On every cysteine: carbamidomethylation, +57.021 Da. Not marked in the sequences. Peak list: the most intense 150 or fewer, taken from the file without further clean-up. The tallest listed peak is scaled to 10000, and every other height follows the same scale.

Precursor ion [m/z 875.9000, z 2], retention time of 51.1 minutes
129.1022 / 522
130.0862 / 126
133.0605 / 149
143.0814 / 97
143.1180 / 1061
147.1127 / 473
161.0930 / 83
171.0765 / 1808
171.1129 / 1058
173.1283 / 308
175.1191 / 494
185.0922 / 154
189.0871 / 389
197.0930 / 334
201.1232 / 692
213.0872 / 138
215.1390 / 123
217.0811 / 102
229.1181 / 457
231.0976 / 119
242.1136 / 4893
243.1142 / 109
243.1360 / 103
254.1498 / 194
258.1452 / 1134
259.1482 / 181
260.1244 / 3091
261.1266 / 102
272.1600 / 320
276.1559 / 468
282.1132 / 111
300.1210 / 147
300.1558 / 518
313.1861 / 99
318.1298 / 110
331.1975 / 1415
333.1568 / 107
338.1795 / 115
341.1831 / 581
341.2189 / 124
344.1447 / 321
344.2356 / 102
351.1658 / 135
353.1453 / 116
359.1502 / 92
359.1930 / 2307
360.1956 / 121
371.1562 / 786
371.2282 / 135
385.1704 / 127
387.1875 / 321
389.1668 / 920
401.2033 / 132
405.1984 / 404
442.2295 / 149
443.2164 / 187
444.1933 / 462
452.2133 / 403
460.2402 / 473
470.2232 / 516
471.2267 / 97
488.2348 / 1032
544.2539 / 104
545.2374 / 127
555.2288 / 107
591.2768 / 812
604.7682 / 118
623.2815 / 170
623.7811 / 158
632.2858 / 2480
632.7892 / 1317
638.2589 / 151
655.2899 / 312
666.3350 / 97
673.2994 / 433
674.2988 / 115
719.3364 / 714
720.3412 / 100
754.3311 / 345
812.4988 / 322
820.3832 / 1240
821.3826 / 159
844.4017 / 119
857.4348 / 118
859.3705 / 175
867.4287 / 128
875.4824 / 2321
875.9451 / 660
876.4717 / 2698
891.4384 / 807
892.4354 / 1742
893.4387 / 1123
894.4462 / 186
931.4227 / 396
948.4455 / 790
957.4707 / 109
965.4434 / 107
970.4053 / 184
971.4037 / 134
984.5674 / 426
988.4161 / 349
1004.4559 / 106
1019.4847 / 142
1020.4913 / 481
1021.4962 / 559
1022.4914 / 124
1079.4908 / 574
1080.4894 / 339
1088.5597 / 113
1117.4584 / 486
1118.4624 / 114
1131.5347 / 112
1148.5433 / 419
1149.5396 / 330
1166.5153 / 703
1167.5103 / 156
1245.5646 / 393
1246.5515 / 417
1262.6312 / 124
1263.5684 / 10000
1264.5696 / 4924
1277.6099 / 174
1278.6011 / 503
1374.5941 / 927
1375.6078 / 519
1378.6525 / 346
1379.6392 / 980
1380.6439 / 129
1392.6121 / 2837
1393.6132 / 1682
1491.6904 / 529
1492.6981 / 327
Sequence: STAVEPSMQTQWEEK
ID confidence: 0.99
PTMs: none
Elemental formula: C74H115N19O28S
Matched intensity: 71%
Backbone bonds with an ion: 13 of 14
Precursor neutral mass: 1749.785 Da
Fragment annotation: y1-H2O at 129.1022 | y1-NH3 at 130.0862 | int AV-CO at 143.1180 | y1 at 147.1127 | a2 at 161.0930 | b2-H2O at 171.0765 | int AV at 171.1129 | int PS at 185.0922 | b2 at 189.0871 | int VE-CO at 201.1232 | int VE at 229.1181 | b3-H2O at 242.1136 | b3-H2O iso1 at 243.1142 | int TAV-H2O at 254.1498 | y2-H2O at 258.1452 | y2-H2O iso1 at 259.1482 | b3 at 260.1244 | b3 iso1 at 261.1266 | int TAV at 272.1600 | y2 at 276.1559 | int AVE at 300.1558 | a4 at 331.1975 | b4-H2O at 341.1831 | b4 at 359.1930 | b4 iso1 at 360.1956 | y3-H2O at 387.1875 | int TAVE at 401.2033 | y3 at 405.1984 | int PSMQ at 444.1933 | a5 at 460.2402 | b5-H2O at 470.2232 | b5-H2O iso1 at 471.2267 | b5 at 488.2348 | int QTQW at 544.2539 | int TQWE at 545.2374 | y4 at 591.2768 | y10-H2O(2+) at 623.2815 | y10-H2O(2+) iso1 at 623.7811 | y10(2+) at 632.2858 | y10(2+) iso1 at 632.7892 | int PSMQTQ at 673.2994 | int PSMQTQ iso1 at 674.2988 | y5 at 719.3364 | y5 iso1 at 720.3412 | y6 at 820.3832 | y6 iso1 at 821.3826 | b9 at 931.4227 | y7 at 948.4455 | y8 at 1079.4908 | y8 iso1 at 1080.4894 | y9 at 1166.5153 | y9 iso1 at 1167.5103 | y10-H2O at 1245.5646 | y10-NH3 at 1246.5515 | y10 at 1263.5684 | y10 iso1 at 1264.5696 | y11-H2O at 1374.5941 | y11-H2O iso1 at 1375.6078 | y11 at 1392.6121 | y11 iso1 at 1393.6132 | y12 at 1491.6904 | y12 iso1 at 1492.6981

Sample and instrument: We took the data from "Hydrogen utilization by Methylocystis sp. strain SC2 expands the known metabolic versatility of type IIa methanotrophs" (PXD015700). This sample is of Methylocystis hydrogenophila origin. Sample conditions: strain: SC2; material: cells. Protein digestion was performed with trypsin. Instrument of acquisition: Q Exactive.